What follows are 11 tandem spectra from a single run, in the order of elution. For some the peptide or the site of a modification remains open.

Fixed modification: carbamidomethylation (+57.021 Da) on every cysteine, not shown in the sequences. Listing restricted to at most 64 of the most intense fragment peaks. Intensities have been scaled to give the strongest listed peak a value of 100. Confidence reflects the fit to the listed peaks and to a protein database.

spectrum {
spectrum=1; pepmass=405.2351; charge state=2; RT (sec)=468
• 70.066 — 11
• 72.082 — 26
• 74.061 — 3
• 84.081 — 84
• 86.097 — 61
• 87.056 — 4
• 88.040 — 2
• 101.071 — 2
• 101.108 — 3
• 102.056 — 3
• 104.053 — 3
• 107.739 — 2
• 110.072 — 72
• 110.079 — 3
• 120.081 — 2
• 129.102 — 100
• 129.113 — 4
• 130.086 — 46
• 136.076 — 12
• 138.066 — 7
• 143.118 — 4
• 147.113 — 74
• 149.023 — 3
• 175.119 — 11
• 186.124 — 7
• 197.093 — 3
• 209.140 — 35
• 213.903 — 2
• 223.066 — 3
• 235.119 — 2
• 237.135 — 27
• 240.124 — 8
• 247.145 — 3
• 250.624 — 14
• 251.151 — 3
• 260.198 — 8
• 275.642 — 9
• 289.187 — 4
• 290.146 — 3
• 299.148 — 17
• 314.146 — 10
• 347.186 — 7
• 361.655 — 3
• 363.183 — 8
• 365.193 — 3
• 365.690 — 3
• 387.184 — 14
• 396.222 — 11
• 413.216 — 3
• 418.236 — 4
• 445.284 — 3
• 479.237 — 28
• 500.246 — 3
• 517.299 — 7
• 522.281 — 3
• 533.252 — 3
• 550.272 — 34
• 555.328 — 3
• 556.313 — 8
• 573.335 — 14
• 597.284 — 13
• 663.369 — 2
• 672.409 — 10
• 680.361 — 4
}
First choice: HVQNALK
Match confidence: 80%
Other possibilities: -
Labelled peaks:
ion	m/z
y1	147.113
y2	260.198
y4	445.284
y5	573.335
y6	672.409
b2	237.135
b3	365.193
b4	479.237
b4^2+	240.124
b5	550.272
b5^2+	275.642
b6	663.369
y1-H2O	129.102
y1-NH3	130.086
y5-NH3	556.313
b3-H2O	347.186
b5-NH3	533.252
a2	209.140
a5	522.281
internal QNA	314.146
internal VQNA	413.216
Imm-V	72.082
Imm-K-NH3	84.081
Imm-L/I	86.097
Imm-N	87.056
Imm-Q	101.071
Imm-K	101.108
Imm-H	110.072

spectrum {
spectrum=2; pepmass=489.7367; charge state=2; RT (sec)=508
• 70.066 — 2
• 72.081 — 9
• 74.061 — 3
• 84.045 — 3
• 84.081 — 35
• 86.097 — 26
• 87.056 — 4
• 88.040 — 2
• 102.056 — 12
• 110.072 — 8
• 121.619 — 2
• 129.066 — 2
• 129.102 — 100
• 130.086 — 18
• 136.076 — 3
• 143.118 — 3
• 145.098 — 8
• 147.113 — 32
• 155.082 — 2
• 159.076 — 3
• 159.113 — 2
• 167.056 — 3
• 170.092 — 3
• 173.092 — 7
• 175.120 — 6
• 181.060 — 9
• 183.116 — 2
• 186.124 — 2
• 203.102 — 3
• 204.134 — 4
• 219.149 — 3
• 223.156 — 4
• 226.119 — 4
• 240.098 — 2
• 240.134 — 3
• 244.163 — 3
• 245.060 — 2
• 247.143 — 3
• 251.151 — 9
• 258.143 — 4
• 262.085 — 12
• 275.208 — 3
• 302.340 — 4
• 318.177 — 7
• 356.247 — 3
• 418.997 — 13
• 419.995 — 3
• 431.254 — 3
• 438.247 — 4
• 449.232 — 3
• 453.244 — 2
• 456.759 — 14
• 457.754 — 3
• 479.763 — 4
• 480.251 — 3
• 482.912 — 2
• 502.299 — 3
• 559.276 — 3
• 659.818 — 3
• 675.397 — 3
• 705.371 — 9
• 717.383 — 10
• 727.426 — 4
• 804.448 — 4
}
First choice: NM[+15.9949]SQAINGK
Match confidence: 85%
Other possibilities: -
Labelled peaks:
ion	m/z
y1	147.113
y2	204.134
y3	318.177
y5	502.299
y7	717.383
b2	262.085
y1-H2O	129.102
y1-NH3	130.086
y2-H2O	186.124
b2-NH3	245.060
a1	87.056
Imm-Q-NH3	84.045
Imm-K-NH3	84.081
Imm-L/I	86.097

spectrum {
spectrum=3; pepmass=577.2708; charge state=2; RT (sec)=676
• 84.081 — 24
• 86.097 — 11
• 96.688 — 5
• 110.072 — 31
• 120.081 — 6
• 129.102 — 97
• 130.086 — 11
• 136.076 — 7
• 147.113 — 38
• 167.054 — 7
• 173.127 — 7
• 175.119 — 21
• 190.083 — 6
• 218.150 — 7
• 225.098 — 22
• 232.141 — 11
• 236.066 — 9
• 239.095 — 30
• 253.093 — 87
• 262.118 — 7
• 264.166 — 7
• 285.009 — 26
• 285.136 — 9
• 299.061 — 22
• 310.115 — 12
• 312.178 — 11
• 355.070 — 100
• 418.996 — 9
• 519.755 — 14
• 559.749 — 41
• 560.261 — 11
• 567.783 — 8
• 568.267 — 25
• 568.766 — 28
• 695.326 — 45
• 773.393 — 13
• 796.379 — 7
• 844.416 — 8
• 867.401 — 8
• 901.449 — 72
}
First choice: DHGAGNQIEGR
Match confidence: 95%
Other possibilities: -
Labelled peaks:
ion	m/z
y1	175.119
y2	232.141
y7	773.393
y9	901.449
y10^2+	519.755
b2	253.093
b3	310.115
a2	225.098
parent-H2O^2+	568.267
Imm-L/I	86.097
Imm-H	110.072
parent-H2O^2+ 13C	568.766

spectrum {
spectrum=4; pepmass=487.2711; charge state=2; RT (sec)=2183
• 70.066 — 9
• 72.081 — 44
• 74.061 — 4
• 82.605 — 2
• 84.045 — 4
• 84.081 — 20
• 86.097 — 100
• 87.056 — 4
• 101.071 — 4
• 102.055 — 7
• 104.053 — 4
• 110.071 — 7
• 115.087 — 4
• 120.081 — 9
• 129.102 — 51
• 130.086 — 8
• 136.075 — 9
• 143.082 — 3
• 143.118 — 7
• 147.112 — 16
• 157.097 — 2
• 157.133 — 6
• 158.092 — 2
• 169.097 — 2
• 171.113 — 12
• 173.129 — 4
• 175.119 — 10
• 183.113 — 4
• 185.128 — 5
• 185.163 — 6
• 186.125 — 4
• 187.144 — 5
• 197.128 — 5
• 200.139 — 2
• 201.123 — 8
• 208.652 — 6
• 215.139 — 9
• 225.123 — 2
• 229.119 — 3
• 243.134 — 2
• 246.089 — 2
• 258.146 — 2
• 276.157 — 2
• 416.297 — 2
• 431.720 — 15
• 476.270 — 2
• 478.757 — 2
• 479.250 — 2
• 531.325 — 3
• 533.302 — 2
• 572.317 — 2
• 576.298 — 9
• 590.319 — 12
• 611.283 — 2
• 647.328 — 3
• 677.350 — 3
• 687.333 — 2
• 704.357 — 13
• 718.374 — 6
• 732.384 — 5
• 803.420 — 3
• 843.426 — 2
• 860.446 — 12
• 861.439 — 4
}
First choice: IGVNGGSLEK
Match confidence: 98%
Other possibilities: -
Labelled peaks:
ion	m/z
y1	147.112
y2	276.157
y4	476.270
y5	533.302
y6	590.319
y7	704.357
y8	803.420
y9	860.446
b2	171.113
y1-H2O	129.102
y1-NH3	130.086
y2-H2O	258.146
y7-NH3	687.333
y9-NH3	843.426
a2	143.118
parent-NH3^2+	478.757
internal GV	157.097
internal SL-CO	173.129
internal SL-H2O	183.113
internal SL	201.123
internal LE-CO	215.139
internal LE-H2O	225.123
internal LE	243.134
Imm-V	72.081
Imm-E-H2O	84.045
Imm-K-NH3	84.081
Imm-L/I	86.097
Imm-N	87.056
Imm-E	102.055

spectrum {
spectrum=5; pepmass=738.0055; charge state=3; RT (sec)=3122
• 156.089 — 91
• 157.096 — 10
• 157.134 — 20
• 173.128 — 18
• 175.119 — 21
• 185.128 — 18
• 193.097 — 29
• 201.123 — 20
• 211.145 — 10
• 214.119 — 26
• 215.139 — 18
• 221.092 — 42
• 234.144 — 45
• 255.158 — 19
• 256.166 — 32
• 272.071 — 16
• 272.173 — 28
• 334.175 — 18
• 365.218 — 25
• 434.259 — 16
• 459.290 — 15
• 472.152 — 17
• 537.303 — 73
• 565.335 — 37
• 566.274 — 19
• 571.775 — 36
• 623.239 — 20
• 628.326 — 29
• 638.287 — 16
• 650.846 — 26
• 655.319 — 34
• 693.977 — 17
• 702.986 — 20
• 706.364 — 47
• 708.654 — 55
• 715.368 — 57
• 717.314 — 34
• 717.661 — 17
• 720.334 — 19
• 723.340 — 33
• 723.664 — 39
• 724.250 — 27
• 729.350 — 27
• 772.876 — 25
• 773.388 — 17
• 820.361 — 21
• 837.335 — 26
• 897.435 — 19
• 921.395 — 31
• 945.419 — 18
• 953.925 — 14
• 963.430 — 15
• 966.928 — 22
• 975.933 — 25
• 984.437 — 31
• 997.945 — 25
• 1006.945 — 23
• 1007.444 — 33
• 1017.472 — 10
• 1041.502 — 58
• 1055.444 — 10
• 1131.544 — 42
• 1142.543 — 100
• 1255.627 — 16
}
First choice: unidentified

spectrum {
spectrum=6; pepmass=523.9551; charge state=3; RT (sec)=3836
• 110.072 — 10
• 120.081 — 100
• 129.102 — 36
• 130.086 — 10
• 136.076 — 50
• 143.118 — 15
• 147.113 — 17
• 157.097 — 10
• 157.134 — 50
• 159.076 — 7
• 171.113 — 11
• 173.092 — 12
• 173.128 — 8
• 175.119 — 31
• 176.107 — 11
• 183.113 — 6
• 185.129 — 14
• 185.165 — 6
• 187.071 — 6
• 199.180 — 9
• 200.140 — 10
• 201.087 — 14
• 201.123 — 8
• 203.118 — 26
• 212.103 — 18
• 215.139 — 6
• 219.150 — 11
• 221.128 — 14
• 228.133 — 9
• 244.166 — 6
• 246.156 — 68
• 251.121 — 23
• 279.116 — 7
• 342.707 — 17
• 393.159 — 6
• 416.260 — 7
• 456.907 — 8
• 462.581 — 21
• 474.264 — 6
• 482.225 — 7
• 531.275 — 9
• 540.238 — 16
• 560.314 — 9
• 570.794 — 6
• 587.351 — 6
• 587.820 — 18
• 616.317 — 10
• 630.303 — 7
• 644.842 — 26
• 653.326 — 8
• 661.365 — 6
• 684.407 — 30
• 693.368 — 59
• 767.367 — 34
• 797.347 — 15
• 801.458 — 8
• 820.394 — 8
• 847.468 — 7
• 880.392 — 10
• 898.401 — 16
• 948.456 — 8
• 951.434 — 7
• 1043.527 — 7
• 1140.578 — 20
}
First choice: AIPNLNVYRPADAR
Match confidence: 98%
Other possibilities: -
Labelled peaks:
ion	m/z
y1	175.119
y2	246.156
y9^2+	531.275
y10^2+	587.820
y11^2+	644.842
y12^2+	693.368
y12^3+	462.581
b2	185.129
a2	157.134
Imm-Y	136.076

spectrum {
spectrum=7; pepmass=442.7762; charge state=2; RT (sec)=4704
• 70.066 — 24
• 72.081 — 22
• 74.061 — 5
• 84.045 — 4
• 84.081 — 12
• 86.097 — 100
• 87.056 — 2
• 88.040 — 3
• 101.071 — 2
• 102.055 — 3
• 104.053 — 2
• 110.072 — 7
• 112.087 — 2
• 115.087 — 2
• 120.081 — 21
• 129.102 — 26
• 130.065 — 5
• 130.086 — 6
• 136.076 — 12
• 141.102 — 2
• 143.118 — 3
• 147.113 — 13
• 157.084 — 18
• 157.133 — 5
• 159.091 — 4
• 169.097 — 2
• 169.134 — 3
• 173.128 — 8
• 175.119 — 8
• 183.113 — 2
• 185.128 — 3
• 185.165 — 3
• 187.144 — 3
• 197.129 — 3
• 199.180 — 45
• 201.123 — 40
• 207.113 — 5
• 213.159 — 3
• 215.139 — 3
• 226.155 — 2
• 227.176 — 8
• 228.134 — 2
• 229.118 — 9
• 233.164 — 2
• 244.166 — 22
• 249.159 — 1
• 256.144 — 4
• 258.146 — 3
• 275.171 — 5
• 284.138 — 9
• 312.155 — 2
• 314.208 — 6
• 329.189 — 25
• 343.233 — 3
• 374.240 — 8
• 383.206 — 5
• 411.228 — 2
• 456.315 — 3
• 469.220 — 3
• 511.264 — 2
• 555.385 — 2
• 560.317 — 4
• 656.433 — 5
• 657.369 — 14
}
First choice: DITVIVPK
Match confidence: 95%
Other possibilities: -
Labelled peaks:
ion	m/z
y1	147.113
y2	244.166
y3	343.233
y4	456.315
y5	555.385
y6	656.433
b2	229.118
y1-H2O	129.102
y1-NH3	130.086
y2-H2O	226.155
b3-H2O	312.155
a1	88.040
a2	201.123
internal VP-CO	169.134
internal VI-CO	185.165
internal IT-CO	187.144
internal VP	197.129
internal VI	213.159
internal IT	215.139
internal ITV	314.208
Imm-P	70.066
Imm-V	72.081
Imm-T	74.061
Imm-K-NH3	84.081
Imm-L/I	86.097

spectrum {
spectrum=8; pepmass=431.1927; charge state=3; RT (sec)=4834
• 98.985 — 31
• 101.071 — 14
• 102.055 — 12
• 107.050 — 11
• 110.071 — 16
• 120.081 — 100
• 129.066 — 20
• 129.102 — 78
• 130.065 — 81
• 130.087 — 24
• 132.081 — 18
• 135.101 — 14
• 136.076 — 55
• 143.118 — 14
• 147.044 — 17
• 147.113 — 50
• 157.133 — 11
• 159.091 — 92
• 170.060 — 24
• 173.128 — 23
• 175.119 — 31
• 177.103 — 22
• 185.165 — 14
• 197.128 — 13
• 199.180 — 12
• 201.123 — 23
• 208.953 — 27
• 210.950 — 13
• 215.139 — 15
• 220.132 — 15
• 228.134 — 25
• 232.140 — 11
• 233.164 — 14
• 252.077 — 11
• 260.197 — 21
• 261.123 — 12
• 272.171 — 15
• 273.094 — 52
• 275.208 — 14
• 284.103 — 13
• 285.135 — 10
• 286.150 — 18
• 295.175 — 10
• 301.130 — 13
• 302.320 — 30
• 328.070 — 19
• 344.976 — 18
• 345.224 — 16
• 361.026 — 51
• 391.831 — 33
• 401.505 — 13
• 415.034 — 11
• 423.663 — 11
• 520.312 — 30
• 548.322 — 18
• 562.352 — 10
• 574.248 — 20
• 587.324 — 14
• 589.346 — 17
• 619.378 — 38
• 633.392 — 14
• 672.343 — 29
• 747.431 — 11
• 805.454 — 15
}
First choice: unidentified

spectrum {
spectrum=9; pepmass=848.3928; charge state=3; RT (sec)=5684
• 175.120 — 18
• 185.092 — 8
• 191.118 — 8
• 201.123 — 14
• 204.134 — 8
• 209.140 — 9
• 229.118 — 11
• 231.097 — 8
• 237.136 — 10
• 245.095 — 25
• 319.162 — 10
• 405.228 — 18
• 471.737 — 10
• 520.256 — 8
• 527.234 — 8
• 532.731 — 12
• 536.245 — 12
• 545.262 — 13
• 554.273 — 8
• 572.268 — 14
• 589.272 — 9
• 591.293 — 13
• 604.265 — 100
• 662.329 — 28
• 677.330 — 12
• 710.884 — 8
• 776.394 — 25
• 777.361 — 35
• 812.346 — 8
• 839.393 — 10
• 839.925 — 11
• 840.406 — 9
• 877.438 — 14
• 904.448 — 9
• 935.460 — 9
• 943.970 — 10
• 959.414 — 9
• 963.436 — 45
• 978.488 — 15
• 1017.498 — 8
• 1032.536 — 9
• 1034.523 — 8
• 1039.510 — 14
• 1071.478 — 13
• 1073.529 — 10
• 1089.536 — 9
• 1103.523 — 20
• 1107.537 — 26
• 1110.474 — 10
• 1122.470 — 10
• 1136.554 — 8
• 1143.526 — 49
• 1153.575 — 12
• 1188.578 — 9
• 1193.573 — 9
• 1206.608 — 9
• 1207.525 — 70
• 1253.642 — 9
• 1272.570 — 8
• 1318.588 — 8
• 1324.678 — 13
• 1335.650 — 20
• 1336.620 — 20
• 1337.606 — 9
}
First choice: TLEGHEYEYVEGADDDLIVGYR
Match confidence: 60%
Other possibilities: -
Labelled peaks:
ion	m/z
y1	175.120
y10	1136.554
y11	1193.573
b8	959.414
b9	1122.470
b5-H2O	520.256
b7-H2O	812.346

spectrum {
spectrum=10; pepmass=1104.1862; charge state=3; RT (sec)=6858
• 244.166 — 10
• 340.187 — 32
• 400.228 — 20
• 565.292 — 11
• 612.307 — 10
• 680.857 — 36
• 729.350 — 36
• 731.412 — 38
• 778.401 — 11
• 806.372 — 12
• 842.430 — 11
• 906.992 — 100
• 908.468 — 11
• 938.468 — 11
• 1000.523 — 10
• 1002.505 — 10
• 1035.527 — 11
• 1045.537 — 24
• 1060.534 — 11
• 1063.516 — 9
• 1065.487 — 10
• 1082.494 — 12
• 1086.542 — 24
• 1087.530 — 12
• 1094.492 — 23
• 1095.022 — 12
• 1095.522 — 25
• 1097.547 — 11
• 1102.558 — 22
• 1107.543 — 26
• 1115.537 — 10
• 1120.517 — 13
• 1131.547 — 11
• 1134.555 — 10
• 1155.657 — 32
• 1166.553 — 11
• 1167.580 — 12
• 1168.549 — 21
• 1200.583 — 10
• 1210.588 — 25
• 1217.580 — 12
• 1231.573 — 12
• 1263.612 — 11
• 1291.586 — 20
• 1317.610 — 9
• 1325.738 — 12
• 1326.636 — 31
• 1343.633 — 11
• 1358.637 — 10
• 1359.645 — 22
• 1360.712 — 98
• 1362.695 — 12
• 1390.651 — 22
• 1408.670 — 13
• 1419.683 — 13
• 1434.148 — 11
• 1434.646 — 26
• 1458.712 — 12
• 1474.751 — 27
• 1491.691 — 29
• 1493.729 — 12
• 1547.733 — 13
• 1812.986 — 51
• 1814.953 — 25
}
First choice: no reliable match

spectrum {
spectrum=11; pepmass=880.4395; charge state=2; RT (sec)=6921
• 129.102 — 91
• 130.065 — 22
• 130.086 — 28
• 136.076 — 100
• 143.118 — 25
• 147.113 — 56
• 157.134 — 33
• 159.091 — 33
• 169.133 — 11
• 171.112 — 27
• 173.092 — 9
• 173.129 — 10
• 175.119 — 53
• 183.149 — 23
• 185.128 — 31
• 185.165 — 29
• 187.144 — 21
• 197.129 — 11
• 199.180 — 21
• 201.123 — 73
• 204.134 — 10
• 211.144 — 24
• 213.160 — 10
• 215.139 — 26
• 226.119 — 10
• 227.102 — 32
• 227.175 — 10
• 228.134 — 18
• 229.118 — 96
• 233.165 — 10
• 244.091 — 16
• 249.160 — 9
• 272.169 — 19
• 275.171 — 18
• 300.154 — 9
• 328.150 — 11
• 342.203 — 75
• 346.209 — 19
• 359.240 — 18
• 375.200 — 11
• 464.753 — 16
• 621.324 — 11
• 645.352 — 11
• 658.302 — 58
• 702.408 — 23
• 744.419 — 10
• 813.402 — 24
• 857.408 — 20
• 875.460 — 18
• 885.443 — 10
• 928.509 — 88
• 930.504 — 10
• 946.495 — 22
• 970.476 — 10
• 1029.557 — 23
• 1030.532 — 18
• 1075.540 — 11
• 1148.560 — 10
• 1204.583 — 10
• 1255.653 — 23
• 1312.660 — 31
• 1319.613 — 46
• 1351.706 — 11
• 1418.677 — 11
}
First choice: not identified

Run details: The digest was prepared with trypsin.